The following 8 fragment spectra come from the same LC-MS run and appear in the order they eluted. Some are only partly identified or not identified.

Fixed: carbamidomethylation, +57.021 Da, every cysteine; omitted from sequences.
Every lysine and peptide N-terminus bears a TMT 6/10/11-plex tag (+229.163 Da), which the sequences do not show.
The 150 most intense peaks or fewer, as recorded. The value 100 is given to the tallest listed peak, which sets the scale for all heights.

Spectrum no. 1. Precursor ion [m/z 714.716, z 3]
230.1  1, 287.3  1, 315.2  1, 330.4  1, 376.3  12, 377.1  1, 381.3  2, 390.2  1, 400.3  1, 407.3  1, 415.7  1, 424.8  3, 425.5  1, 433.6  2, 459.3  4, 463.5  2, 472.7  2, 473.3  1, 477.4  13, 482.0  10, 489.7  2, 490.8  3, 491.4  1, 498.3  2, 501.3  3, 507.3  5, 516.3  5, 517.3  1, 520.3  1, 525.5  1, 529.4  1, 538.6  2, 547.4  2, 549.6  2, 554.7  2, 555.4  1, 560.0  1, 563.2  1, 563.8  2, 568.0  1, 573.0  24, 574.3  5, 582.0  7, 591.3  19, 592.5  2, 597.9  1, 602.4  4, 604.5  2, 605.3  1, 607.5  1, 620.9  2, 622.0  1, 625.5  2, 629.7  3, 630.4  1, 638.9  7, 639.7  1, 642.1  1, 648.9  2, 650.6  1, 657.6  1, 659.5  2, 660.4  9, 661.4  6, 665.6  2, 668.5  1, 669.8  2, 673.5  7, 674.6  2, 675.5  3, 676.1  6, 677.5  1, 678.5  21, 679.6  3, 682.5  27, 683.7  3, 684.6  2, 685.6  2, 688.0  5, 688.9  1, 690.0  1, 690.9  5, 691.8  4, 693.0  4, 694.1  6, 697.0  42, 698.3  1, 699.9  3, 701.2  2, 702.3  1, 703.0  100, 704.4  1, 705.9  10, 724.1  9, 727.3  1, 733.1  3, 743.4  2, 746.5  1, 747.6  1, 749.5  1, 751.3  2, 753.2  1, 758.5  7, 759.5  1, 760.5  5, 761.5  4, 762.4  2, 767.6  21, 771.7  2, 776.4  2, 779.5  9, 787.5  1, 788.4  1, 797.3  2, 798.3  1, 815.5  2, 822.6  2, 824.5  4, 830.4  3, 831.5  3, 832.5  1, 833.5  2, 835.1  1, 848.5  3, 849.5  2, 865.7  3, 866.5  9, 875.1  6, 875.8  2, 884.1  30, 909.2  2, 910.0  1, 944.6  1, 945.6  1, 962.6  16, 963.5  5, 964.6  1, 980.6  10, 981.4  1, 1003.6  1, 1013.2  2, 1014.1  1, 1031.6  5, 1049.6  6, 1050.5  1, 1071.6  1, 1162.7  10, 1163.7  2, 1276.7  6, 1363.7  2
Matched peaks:
- 376.3: y1
- 377.1: y1 13C
- 459.3: y2-H2O
- 477.4: y2
- 482.0: b8 2+
- 490.8: y7 2+
- 501.3: b3
- 516.3: b9-H2O 2+
- 547.4: y8 2+
- 573.0: b10-H2O 2+
- 591.3: y3 or y9 2+
- 602.4: b4
- 638.9: b11 2+
- 660.4: y4-H2O
- 675.5: a5
- 678.5: y4
- 679.6: y4 13C
- 682.5: b12 2+
- 724.1: b13-H2O 2+
- 733.1: b13 2+
- 760.5: b6
- 767.6: b14-H2O 2+
- 776.4: b14 2+
- 779.5: y5
- 833.5: b15 2+
- 848.5: y6-H2O
- 866.5: y6
- 884.1: b16 2+
- 962.6: b8
- 980.6: y7
- 981.4: y7 13C
- 1031.6: b9-H2O
- 1049.6: b9
- 1050.5: b9 13C
- 1162.7: b10
- 1163.7: b10 13C
- 1276.7: b11
Interpretation: GLTTTGN[Deamidated]SSLNSTSNTK
Confidence: high, 95%
Other candidates: none
Chemical formula: C82[13C]8H154N22[15N]2O35

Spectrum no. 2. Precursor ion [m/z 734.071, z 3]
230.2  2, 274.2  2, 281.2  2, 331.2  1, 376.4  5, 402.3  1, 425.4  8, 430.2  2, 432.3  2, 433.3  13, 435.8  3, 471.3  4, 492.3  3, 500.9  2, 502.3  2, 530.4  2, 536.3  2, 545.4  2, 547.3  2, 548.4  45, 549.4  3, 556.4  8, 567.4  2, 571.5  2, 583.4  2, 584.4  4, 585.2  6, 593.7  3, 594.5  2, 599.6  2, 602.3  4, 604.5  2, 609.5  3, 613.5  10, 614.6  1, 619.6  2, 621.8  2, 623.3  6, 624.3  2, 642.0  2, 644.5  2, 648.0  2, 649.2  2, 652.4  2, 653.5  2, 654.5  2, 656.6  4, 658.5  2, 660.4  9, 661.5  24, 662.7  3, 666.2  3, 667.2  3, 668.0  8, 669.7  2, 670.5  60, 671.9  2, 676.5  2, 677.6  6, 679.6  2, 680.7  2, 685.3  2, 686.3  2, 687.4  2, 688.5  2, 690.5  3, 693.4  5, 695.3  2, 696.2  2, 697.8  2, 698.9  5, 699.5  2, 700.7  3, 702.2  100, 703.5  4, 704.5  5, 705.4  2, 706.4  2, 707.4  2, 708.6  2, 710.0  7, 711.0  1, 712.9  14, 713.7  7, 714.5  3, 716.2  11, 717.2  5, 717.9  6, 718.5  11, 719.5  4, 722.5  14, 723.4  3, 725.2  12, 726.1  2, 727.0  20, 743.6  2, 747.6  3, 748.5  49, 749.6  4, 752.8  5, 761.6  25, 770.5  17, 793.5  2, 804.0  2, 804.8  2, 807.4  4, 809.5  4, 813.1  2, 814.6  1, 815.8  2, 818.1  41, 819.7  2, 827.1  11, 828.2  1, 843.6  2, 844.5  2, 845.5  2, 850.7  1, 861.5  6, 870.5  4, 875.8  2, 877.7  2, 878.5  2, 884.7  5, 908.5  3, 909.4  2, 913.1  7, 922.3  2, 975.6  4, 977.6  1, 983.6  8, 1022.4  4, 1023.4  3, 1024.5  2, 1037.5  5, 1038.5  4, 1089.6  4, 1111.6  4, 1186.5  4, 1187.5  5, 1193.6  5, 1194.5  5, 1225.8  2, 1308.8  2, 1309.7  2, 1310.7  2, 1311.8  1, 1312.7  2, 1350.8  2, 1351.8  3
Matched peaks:
- 376.4: y1
- 433.3: y2
- 548.4: y3
- 556.4: b8 2+
- 609.5: y9 2+
- 613.5: b9 2+
- 654.5: b4
- 661.5: y4
- 662.7: y4 13C
- 670.5: b10 2+
- 727.0: b11 2+
- 748.5: y5
- 749.6: y5 13C
- 761.6: b12-H2O 2+
- 770.5: b12 2+
- 827.1: b13 2+
- 870.5: b6
- 884.7: b14 2+
- 913.1: b15 2+
- 975.6: y7
- 983.6: b7
- 1089.6: y8
- 1111.6: b8
Interpretation: IHSSSEIQNNISLN[Deamidated]GK
Confidence: very high, 98%
Other candidates: none
Chemical formula: C88[13C]8H160N24[15N]2O32

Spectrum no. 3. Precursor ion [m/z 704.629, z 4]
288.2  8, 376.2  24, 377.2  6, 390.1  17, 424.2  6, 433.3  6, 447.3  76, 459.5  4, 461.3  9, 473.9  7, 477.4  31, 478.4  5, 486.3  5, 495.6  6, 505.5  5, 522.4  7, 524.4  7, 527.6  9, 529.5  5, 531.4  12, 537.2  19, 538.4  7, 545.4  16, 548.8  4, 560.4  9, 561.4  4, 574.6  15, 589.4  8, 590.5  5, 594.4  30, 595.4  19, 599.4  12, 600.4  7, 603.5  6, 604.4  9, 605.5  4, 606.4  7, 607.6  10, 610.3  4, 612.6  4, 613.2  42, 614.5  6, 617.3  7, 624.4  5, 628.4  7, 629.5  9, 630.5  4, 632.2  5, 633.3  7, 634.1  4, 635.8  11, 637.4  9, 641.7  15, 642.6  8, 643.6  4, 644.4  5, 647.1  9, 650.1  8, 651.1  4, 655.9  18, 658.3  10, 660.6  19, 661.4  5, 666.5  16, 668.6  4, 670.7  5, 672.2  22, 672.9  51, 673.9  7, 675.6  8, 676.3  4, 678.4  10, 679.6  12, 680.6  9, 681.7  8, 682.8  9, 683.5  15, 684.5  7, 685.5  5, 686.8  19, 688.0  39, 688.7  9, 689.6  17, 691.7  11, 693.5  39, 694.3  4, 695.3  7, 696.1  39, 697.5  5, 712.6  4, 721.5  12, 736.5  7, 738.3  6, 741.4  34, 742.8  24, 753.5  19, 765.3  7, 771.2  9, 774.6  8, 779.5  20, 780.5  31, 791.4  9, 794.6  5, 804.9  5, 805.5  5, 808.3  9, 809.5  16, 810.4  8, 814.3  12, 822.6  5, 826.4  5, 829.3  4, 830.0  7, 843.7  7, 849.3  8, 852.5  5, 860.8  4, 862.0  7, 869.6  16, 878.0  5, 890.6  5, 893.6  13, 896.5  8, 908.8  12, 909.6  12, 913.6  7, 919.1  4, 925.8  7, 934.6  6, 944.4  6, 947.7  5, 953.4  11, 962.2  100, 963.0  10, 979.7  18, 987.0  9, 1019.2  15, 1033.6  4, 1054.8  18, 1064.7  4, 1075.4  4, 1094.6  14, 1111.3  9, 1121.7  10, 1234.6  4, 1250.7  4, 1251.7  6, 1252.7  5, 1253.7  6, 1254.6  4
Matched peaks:
- 376.2: y1
- 377.2: y1 13C
- 447.3: b6 2+
- 477.4: y2
- 478.4: y2 13C
- 545.4: b3
- 613.2: b15 3+
- 672.9: y10 2+
- 688.0: b11 2+
- 721.5: y11 2+
- 779.5: b5
- 780.5: b20 3+
- 791.4: y5
- 814.3: y13 2+ or b21 3+
- 893.6: b6
- 962.2: y16 2+
- 979.7: y7
- 1019.2: y17 2+
- 1094.6: y8
Interpretation: ITTPHNPAQGQPHLN[Deamidated]GMSNITK
Confidence: high, 95%
Other candidates: none
Chemical formula: C116[13C]8H201N33[15N]2O37S

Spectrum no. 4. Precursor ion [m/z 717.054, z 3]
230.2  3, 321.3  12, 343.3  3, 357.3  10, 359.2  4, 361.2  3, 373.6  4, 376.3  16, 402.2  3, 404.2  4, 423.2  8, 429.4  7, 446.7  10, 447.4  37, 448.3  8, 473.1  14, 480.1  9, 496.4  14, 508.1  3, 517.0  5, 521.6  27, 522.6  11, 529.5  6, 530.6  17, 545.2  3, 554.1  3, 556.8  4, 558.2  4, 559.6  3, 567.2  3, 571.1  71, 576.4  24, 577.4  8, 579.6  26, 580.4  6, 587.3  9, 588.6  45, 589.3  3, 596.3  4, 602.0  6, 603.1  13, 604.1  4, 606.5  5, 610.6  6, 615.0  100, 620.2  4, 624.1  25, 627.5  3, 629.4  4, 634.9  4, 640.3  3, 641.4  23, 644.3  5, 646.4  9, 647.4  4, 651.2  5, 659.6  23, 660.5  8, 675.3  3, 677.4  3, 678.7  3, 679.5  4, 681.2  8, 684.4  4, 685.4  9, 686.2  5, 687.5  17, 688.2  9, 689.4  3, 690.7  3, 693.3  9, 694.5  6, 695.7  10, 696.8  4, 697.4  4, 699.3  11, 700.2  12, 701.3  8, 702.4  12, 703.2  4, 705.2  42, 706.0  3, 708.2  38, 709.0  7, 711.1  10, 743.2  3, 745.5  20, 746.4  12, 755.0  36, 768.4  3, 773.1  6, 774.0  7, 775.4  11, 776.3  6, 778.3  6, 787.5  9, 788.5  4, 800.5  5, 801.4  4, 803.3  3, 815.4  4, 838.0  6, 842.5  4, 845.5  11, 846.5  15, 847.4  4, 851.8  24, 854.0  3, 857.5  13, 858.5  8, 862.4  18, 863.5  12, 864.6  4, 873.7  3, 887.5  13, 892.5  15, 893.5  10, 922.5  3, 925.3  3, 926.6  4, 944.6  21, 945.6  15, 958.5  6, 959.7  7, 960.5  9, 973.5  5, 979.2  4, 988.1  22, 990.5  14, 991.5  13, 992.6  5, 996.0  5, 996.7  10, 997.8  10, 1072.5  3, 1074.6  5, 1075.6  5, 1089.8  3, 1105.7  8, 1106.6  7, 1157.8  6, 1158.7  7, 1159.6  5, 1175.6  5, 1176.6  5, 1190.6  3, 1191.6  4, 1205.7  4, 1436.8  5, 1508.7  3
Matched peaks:
- 357.3: y4 2+
- 359.2: y1-NH3
- 376.3: y1
- 404.2: b2
- 447.4: y2
- 448.3: y2 13C
- 576.4: y3
- 577.4: y3 13C
- 629.4: y10 2+
- 711.1: precursor-H2O 3+
- 745.5: b5
- 746.4: b5 13C
- 768.4: y12 2+
- 787.5: b13 2+
- 800.5: y5
- 851.8: b14 2+
- 857.5: y6
- 858.5: y6 13C
- 887.5: b15 2+
- 892.5: b6
- 893.5: b6 13C
- 944.6: y7
- 945.6: y7 13C
- 973.5: b7-H2O
- 1158.7: y9
- 1159.6: y9 13C
- 1205.7: b9
- 1436.8: b12
Interpretation: SSPLMFVN[Deamidated]VSGSHEAK
Confidence: high, 85%
Other candidates: none
Chemical formula: C89[13C]8H155N21[15N]2O29S

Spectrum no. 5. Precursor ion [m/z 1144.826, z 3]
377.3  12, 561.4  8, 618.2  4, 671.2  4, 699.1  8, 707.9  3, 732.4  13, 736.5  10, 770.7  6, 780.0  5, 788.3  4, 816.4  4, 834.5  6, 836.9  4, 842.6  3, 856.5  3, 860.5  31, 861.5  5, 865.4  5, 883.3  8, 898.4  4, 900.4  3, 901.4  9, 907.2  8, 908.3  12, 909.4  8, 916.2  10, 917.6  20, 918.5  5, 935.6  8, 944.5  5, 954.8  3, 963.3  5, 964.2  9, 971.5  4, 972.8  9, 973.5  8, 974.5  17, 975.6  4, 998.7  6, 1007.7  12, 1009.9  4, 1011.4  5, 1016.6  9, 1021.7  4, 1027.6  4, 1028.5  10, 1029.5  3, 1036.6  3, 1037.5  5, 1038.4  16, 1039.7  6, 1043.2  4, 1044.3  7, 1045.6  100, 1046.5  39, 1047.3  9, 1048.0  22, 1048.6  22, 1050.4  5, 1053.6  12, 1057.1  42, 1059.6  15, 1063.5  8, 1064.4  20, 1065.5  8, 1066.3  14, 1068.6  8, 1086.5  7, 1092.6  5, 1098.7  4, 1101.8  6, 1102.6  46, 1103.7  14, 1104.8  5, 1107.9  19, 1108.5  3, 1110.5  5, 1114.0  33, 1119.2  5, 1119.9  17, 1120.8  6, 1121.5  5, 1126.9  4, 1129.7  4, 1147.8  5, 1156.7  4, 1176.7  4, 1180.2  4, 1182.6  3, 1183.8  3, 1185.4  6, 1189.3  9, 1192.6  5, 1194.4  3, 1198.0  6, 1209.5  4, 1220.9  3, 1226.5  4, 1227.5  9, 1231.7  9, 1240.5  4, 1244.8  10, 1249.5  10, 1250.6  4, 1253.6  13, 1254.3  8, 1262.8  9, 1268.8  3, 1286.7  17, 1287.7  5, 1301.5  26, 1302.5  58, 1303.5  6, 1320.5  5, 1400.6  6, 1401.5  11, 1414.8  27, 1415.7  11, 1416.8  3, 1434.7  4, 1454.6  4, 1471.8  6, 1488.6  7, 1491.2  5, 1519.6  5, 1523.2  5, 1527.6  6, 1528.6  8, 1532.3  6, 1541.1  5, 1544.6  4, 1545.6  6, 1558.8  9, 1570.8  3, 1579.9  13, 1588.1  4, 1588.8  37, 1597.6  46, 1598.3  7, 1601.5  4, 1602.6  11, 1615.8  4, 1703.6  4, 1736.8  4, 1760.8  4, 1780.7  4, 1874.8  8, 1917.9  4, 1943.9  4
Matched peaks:
- 377.3: b1
- 561.4: b3
- 732.4: b5
- 860.5: b6
- 861.5: b6 13C
- 865.4: b18 2+
- 909.4: y8
- 916.2: b19 2+
- 917.6: b7
- 918.5: b7 13C
- 935.6: b20-H2O 2+
- 944.5: b20 2+
- 964.2: b21-H2O 2+
- 974.5: b8
- 975.6: b8 13C
- 1007.7: b22-H2O 2+
- 1016.6: b22 2+
- 1027.6: b9-H2O
- 1028.5: b9-NH3
- 1029.5: b9-NH3 13C
- 1038.4: y9
- 1045.6: b9
- 1046.5: b9 13C
- 1057.1: b23-H2O 2+
- 1066.3: b23 2+
- 1102.6: b10
- 1103.7: b10 13C
- 1121.5: y10-H2O
- 1182.6: b11-NH3
- 1189.3: b25-H2O 2+
- 1253.6: b26-H2O 2+
- 1262.8: b26 2+
- 1286.7: b12
- 1287.7: b12 13C
- 1302.5: y11
- 1303.5: y11 13C
- 1401.5: y12
- 1414.8: b13
- 1415.7: b13 13C
- 1471.8: b14
- 1488.6: y13
- 1527.6: y14-H2O
- 1528.6: y14-NH3
- 1545.6: y14
- 1558.8: b15
- 1588.8: b32-H2O 2+
- 1597.6: b32 2+
- 1602.6: y15
- 1615.8: b16
- 1703.6: y16
- 1760.8: y17
- 1874.8: y19
Interpretation: FPSGNQGGAGPSQGSGGGTGGSVYTEDN[Ammonia-loss]DDDLYG
Confidence: moderate, 65%
Other candidates: none

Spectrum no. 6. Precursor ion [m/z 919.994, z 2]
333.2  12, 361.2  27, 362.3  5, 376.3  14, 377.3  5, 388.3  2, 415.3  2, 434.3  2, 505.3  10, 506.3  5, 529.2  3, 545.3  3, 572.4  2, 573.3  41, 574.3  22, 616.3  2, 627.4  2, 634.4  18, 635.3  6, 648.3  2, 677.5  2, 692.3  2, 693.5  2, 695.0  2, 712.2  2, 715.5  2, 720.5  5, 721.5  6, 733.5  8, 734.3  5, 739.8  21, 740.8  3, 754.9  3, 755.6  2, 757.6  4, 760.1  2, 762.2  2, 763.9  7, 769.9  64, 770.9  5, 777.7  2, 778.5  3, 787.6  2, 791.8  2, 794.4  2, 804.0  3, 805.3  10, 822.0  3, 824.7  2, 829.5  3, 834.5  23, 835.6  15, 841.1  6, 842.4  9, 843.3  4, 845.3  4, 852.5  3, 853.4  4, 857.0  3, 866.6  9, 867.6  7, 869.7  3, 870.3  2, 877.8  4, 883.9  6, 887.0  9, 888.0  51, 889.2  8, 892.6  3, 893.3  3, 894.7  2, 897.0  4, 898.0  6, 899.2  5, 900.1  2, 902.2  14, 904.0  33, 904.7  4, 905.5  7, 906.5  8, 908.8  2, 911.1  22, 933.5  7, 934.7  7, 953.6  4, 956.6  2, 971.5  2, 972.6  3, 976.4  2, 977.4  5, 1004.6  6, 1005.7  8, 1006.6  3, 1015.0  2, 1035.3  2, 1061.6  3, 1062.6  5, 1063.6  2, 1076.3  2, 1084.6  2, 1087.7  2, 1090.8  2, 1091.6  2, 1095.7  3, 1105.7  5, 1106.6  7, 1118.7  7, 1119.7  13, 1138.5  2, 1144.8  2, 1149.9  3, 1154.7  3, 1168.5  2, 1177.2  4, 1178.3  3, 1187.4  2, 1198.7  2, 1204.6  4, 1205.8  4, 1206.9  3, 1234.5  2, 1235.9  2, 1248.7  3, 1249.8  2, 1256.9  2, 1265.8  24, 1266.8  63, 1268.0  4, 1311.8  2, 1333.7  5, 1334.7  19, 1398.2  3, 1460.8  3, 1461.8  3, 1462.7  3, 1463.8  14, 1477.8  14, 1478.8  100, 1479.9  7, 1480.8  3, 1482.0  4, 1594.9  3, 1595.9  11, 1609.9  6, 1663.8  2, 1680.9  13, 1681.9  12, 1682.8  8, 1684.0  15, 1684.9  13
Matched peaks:
- 333.2: a1
- 361.2: b1
- 362.3: b1 13C
- 376.3: y1
- 377.3: y1 13C
- 505.3: y2
- 545.3: a3
- 573.3: b3
- 634.4: y3
- 635.3: y3 13C
- 715.5: y4-H2O
- 720.5: b4
- 733.5: y4
- 734.3: y4 13C
- 834.5: y5
- 835.6: y5 13C
- 905.5: b6
- 933.5: y6
- 1004.6: b7
- 1061.6: y7
- 1087.7: b8-H2O
- 1105.7: b8
- 1118.7: y8
- 1204.6: b9
- 1205.8: b9 13C
- 1248.7: y9-NH3
- 1249.8: y9-NH3 13C
- 1265.8: y9
- 1333.7: b10
- 1460.8: y11-NH3
- 1461.8: y11-NH3 13C
- 1462.7: b11
- 1477.8: y11
Interpretation: MPDFGQVTVEEK isolated at M+1
Confidence: very high, 99%
Other candidates: none
Chemical formula: C76[13C]8H134N16[15N]2O25S

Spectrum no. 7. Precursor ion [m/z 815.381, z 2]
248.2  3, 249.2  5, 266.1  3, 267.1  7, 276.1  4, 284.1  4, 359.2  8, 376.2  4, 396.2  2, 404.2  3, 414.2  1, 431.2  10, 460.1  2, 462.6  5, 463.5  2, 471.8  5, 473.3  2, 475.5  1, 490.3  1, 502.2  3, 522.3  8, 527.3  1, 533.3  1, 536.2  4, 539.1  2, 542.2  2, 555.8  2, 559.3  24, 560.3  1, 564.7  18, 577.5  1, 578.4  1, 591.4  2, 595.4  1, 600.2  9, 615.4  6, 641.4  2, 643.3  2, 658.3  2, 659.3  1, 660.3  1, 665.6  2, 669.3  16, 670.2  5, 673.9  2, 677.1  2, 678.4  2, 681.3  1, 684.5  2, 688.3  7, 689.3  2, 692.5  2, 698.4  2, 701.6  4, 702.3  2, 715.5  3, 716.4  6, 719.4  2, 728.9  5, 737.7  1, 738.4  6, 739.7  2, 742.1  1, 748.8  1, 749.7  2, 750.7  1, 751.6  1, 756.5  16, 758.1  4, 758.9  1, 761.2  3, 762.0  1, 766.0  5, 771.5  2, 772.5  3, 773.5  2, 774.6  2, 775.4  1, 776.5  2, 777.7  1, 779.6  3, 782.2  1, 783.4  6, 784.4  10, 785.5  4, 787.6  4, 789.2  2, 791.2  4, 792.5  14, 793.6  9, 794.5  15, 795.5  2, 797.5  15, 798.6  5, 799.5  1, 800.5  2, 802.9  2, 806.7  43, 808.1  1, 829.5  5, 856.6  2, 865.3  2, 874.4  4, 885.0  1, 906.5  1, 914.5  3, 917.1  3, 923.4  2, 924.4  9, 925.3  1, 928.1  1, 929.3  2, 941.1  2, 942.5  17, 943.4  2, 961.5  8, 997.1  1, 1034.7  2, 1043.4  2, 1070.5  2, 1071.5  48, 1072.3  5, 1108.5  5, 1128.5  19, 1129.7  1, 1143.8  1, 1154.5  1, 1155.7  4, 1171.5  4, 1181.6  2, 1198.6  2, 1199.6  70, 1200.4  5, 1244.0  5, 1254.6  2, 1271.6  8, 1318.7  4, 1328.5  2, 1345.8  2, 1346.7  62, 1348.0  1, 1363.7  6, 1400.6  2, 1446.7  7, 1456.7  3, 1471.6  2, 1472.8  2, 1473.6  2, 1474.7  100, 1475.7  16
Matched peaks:
- 266.1: y2-H2O
- 267.1: y2-NH3
- 284.1: y2
- 359.2: b1
- 431.2: y3
- 502.2: y4
- 522.3: b2
- 542.2: y5-NH3
- 559.3: y5
- 560.3: y5 13C
- 641.4: a3
- 669.3: b3
- 670.2: b3 13C
- 688.3: y6
- 689.3: y6 13C
- 738.4: b4-H2O
- 756.5: b4
- 806.7: precursor-H2O 2+
- 874.4: y7
- 914.5: a5
- 924.4: b5-H2O
- 925.3: b5-H2O 13C
- 942.5: b5
- 961.5: y8
- 1071.5: b6
- 1108.5: y9
- 1128.5: b7
- 1129.7: b7 13C
- 1199.6: b8
- 1200.4: b8 13C
- 1271.6: y10
- 1346.7: b9
- 1446.7: a10
- 1456.7: b10-H2O
- 1474.7: b10
- 1475.7: b10 13C
Interpretation: EYFSWEGAFQH
Confidence: very high, 99%
Other candidates: none
Chemical formula: C75[13C]4H101N16[15N]O21
Cleavage: one end was not made by the enzyme

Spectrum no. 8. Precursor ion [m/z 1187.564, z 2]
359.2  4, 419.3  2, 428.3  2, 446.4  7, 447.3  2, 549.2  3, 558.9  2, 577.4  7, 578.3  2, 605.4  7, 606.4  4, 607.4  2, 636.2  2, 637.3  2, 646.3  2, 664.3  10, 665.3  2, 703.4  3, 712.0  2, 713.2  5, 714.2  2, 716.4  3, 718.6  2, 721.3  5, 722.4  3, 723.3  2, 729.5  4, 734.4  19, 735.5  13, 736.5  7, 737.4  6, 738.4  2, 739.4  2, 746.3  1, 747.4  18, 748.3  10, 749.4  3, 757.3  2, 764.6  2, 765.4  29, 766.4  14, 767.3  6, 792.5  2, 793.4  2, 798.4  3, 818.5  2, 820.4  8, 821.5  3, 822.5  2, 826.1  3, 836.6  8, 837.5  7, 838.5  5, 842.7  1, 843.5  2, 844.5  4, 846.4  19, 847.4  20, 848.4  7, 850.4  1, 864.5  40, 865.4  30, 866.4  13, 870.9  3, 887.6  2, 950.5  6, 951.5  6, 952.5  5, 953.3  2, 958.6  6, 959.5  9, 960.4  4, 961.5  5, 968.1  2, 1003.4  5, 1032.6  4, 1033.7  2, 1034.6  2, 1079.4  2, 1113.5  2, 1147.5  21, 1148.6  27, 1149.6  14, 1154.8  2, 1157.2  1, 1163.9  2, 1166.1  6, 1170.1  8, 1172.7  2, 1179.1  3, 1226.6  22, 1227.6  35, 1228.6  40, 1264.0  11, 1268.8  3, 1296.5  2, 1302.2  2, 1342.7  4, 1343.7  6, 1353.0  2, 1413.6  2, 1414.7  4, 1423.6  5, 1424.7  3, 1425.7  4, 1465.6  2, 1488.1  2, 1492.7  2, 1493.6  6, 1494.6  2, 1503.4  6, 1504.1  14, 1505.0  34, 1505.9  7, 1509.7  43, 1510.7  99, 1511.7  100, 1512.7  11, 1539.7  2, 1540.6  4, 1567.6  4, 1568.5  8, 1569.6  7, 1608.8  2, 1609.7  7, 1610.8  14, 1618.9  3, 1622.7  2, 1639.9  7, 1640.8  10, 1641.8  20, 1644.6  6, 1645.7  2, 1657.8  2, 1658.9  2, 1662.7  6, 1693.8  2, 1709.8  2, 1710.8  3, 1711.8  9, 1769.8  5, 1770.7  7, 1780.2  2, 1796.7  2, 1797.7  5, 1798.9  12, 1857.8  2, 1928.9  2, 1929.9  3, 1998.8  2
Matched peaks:
- 359.2: b1
- 419.3: y3
- 446.4: b2
- 447.3: b2 13C
- 549.2: a3
- 577.4: b3
- 578.3: b3 13C
- 605.4: y5
- 664.3: b4
- 665.3: b4 13C
- 716.4: y6-H2O
- 734.4: y6
- 747.4: b5-H2O
- 748.3: b5-H2O 13C
- 765.4: b5
- 766.4: b5 13C
- 846.4: b6-H2O
- 847.4: b6-NH3
- 848.4: b6-NH3 13C
- 864.5: b6
- 950.5: y8
- 961.5: b7
- 1032.6: b8
- 1033.7: b8 13C
- 1147.5: b9
- 1226.6: y10
- 1423.6: b11
- 1424.7: b11 13C
- 1509.7: y13
- 1709.8: y15
Interpretation: ESMSTVPADFETDESVLMR isolated at M+1
Confidence: very high, 99%
Other candidates: none
Chemical formula: C97[13C]4H162N23[15N]O37S2

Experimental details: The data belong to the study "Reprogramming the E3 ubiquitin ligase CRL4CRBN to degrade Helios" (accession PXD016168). The biological source of the sample is Homo sapiens. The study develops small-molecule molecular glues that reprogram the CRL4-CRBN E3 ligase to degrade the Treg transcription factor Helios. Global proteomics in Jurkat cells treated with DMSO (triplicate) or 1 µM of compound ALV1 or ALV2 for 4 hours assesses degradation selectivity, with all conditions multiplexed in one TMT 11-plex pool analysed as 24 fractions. Sample conditions: run type: fraction series; strain: Jurkat; material: cells; health: T-cell acute lymphoblastic leukemia cell line; time: 4 hours; tmt channels: vehicle (DMSO) x3, ALV1 1 µM, ALV2 1 µM; fraction: 8. Enzyme used for proteolysis: trypsin. The spectra come from Orbitrap Fusion Lumos, and fragmentation was by CID. Expect fragment mass errors of up to 0.5 m/z.